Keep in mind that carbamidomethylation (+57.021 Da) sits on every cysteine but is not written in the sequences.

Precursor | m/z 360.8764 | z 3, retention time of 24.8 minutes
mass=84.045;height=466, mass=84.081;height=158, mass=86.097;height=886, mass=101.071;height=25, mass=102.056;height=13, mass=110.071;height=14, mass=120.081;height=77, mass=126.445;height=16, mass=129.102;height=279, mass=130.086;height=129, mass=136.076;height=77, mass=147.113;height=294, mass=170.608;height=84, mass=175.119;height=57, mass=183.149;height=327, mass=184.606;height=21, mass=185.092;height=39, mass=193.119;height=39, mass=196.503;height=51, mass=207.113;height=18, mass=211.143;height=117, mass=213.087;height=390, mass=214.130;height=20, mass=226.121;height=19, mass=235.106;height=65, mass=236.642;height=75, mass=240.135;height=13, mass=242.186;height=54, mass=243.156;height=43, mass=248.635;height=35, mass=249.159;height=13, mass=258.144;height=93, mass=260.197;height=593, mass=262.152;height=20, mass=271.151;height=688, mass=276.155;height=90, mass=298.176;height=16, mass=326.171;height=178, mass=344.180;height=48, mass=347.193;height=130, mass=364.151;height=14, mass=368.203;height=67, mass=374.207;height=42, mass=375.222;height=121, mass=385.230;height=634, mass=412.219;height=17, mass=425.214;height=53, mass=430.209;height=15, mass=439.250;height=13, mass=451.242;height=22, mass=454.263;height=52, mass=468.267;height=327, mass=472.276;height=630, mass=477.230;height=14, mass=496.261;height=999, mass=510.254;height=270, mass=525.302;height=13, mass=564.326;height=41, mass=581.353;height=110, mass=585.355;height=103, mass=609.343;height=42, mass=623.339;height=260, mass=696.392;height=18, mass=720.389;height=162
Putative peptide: RGGPQLPDLK, probability 0.99
Calculated mass: 1079.6087 Da
Error: -1.3 ppm
Explained intensity: 74%
Protein: Uncharacterized protein (SMACR_01859, A0A8S8ZZR0)
Residues: 410-419
Species: Sordaria macrospora
Neutral mass: 1079.607 Da
Residues whose order the peaks leave open: R1-G2
Identified fragments:
mass=84.045;height=466 immonium Q-NH3, mass=84.081;height=158 immonium K-NH3, mass=86.097;height=886 immonium L/I, mass=101.071;height=25 immonium Q, mass=102.056;height=13 ?, mass=110.071;height=14 ?, mass=120.081;height=77 ?, mass=126.445;height=16 ?, mass=129.102;height=279 y1-H2O+, mass=130.086;height=129 y1-NH3+, mass=136.076;height=77 ?, mass=147.113;height=294 y1+, mass=170.608;height=84 ?, mass=175.119;height=57 ?, mass=183.149;height=327 int. LP-CO, mass=184.606;height=21 b4++, mass=185.092;height=39 int. PD-CO, mass=193.119;height=39 ?, mass=196.503;height=51 ?, mass=207.113;height=18 ?, mass=211.143;height=117 int. LP, mass=213.087;height=390 int. PD, mass=214.130;height=20 b2+, mass=226.121;height=19 int. PQ, mass=235.106;height=65 ?, mass=236.642;height=75 y4++, mass=240.135;height=13 ?, mass=242.186;height=54 y2-H2O+, mass=243.156;height=43 a3+, mass=248.635;height=35 b5++, mass=249.159;height=13 ?, mass=258.144;height=93 ?, mass=260.197;height=593 y2+, mass=262.152;height=20 ?, mass=271.151;height=688 b3+, mass=276.155;height=90 ?, mass=298.176;height=16 ?, mass=326.171;height=178 int. LPD, mass=344.180;height=48 ?, mass=347.193;height=130 ?, mass=364.151;height=14 ?, mass=368.203;height=67 b4+, mass=374.207;height=42 ?, mass=375.222;height=121 y3+, mass=385.230;height=634 ?, mass=412.219;height=17 ?, mass=425.214;height=53 ?, mass=430.209;height=15 ?, mass=439.250;height=13 ?, mass=451.242;height=22 ?, mass=454.263;height=52 y4-H2O+, mass=468.267;height=327 a5+, mass=472.276;height=630 y4+, mass=477.230;height=14 ?, mass=496.261;height=999 b5+, mass=510.254;height=270 ?, mass=525.302;height=13 ?, mass=564.326;height=41 ?, mass=581.353;height=110 a6+, mass=585.355;height=103 y5+, mass=609.343;height=42 b6+, mass=623.339;height=260 ?, mass=696.392;height=18 y6-NH3+, mass=720.389;height=162 ?

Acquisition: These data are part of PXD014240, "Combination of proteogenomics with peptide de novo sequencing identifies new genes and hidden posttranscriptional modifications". Source species: Sordaria macrospora. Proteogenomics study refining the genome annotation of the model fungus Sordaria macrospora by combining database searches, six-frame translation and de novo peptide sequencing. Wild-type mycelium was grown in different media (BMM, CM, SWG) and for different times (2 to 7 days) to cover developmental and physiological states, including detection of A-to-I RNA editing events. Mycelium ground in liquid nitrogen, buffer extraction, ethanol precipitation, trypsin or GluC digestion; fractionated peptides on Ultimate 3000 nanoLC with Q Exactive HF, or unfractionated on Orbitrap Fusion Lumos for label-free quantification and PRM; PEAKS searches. The sample: strain: R19027 (wild type); genotype: wild type; genome: PRJNA391581; material: mycelium; time: 7 days; medium: BMM liquid medium; method: trypsin digestion, pH 8. Enzyme: trypsin.